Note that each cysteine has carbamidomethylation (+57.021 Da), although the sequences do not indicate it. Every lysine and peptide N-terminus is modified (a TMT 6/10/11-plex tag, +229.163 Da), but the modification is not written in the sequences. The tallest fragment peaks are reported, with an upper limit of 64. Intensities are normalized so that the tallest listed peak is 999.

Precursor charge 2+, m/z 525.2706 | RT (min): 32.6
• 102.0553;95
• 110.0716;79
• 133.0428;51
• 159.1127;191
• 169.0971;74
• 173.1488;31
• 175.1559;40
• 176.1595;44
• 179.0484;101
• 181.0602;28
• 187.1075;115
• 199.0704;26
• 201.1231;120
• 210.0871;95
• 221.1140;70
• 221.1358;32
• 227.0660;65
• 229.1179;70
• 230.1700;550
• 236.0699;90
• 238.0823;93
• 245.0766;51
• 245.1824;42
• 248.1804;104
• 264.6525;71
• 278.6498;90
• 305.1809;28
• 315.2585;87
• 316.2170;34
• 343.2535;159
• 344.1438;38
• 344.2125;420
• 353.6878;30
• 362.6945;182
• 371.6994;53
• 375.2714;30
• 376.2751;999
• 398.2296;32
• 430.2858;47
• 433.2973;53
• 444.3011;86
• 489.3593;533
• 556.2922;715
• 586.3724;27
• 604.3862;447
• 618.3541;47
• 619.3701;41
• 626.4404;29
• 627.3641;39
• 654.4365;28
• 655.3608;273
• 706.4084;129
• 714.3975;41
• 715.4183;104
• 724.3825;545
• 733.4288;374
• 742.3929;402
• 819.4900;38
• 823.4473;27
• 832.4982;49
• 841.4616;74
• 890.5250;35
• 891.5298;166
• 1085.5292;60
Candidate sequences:
  LTPICGC (50%)
Precursor neutral mass: 1048.527 Da
What each peak is:
• 102.0553;95 [n/a]
• 110.0716;79 [n/a]
• 133.0428;51 [immonium C(cam)]
• 159.1127;191 [n/a]
• 169.0971;74 [n/a]
• 173.1488;31 [n/a]
• 175.1559;40 [n/a]
• 176.1595;44 [n/a]
• 179.0484;101 [y(1)]
• 181.0602;28 [n/a]
• 187.1075;115 [n/a]
• 199.0704;26 [n/a]
• 201.1231;120 [n/a]
• 210.0871;95 [n/a]
• 221.1140;70 [n/a]
• 221.1358;32 [n/a]
• 227.0660;65 [n/a]
• 229.1179;70 [n/a]
• 230.1700;550 [cleaved tag]
• 236.0699;90 [y(2)]
• 238.0823;93 [n/a]
• 245.0766;51 [n/a]
• 245.1824;42 [n/a]
• 248.1804;104 [n/a]
• 264.6525;71 [n/a]
• 278.6498;90 [n/a]
• 305.1809;28 [n/a]
• 315.2585;87 [a(1)]
• 316.2170;34 [n/a]
• 343.2535;159 [b(1)]
• 344.1438;38 [n/a]
• 344.2125;420 [n/a]
• 353.6878;30 [n/a]
• 362.6945;182 [n/a]
• 371.6994;53 [n/a]
• 375.2714;30 [n/a]
• 376.2751;999 [n/a]
• 398.2296;32 [n/a]
• 430.2858;47 [n/a]
• 433.2973;53 [n/a]
• 444.3011;86 [b(2)]
• 489.3593;533 [n/a]
• 556.2922;715 [n/a]
• 586.3724;27 [n/a]
• 604.3862;447 [n/a]
• 618.3541;47 [n/a]
• 619.3701;41 [n/a]
• 626.4404;29 [a(4)]
• 627.3641;39 [n/a]
• 654.4365;28 [b(4)]
• 655.3608;273 [n/a]
• 706.4084;129 [n/a]
• 714.3975;41 [n/a]
• 715.4183;104 [n/a]
• 724.3825;545 [n/a]
• 733.4288;374 [n/a]
• 742.3929;402 [n/a]
• 819.4900;38 [n/a]
• 823.4473;27 [n/a]
• 832.4982;49 [n/a]
• 841.4616;74 [n/a]
• 890.5250;35 [n/a]
• 891.5298;166 [n/a]
• 1085.5292;60 [n/a]

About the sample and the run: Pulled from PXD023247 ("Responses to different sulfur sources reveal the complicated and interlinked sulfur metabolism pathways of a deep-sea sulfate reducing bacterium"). The specimen is from Oceanidesulfovibrio marinus. Conditions of this sample: run type: fraction series; strain: CS1; material: cells. Proteins were digested with trypsin. How were the spectra acquired? On Q Exactive Plus, using HCD.